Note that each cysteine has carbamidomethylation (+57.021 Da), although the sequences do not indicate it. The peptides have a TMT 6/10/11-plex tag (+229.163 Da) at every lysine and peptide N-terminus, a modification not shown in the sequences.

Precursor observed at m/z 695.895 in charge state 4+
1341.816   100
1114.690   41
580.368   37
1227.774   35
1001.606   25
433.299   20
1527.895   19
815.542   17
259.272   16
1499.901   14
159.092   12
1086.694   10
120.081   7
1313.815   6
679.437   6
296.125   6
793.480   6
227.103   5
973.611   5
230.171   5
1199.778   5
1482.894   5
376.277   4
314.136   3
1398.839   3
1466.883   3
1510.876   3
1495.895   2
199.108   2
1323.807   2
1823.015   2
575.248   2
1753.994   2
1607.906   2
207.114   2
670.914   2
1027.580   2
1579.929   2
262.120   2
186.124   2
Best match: KLN[+0.9840]GELINWPESFNVFGK (98%)
Modified residues: deamidation on N3
Formula: C122[13C]12H205N26[15N]3O34
Calculated mass: 2779.5517 Da
Intensity explained: 91%
Bonds covered: 12 of 17
Source protein: 2-oxoglutarate dehydrogenase E1 component (odhA, P23129)
Protein positions: 560-577
Neutral mass: 2779.551 Da
Peaks accounted for:
- b8, 1341.816
- b6, 1114.690
- y3, 580.368
- b7, 1227.774
- b5, 1001.606
- y2, 433.299
- b9, 1527.895
- b3, 815.542
- a9, 1499.901
- imm W, 159.092
- a6, 1086.694
- imm F, 120.081
- a8, 1313.815
- y4, 679.437
- PES-H2O internal, 296.125
- y5, 793.480
- PE internal, 227.103
- a5, 973.611
- whole tag, 230.171
- a7, 1199.778
- y1, 376.277
- PES internal, 314.136
- b9-NH3, 1510.876
- PE-CO internal, 199.108
- b8-H2O, 1323.807
- b12-H2O, 1823.015
- PESFN internal, 575.248
- b11, 1753.994
- y7, 1027.580
- FN internal, 262.120

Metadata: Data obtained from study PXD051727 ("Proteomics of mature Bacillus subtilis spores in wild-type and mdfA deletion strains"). The sample derives from Bacillus subtilis PY79. Conditions of this sample: strain: PY79; material: mature spores; extract: high pH reversed-phase peptide fraction; fraction: 7. The digesting enzyme was trypsin. The instrument in this experiment was Orbitrap Fusion.